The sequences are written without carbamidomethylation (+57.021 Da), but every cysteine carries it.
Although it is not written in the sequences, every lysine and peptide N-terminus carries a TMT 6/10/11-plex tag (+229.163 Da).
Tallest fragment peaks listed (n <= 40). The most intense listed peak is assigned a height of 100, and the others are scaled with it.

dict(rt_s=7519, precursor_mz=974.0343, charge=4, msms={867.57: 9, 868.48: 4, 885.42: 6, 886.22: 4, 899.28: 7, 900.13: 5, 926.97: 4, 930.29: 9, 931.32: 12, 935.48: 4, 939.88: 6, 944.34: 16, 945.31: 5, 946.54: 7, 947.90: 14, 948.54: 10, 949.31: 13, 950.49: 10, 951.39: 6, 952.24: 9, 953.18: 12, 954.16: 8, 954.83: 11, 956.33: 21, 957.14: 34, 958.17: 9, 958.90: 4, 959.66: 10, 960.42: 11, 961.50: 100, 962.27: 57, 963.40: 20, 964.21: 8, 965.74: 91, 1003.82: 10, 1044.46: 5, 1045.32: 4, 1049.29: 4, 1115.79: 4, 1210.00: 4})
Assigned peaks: 867.57 (y8) | 868.48 (y8 13C) | 944.34 (y19++) | 1049.29 (y21++)
Assignment: AQAVLQAVTAVQTANTPLSGTTVSESAVTPAQSPVLR
Match confidence: low

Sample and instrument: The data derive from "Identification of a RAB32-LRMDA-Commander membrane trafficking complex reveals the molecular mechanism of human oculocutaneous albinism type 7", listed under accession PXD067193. organism=Homo sapiens. Conditions of this sample: material: GFP-trap pulldown from cultured cells; treatment: GFP-trap pull-down; method: TMT 10plex, high-pH fractionated, SPS-MS3, Proteome Discoverer result file. Enzyme: trypsin. Fragmentation type: CID. Fragments were measured at unit resolution, so match them within 0.5 m/z.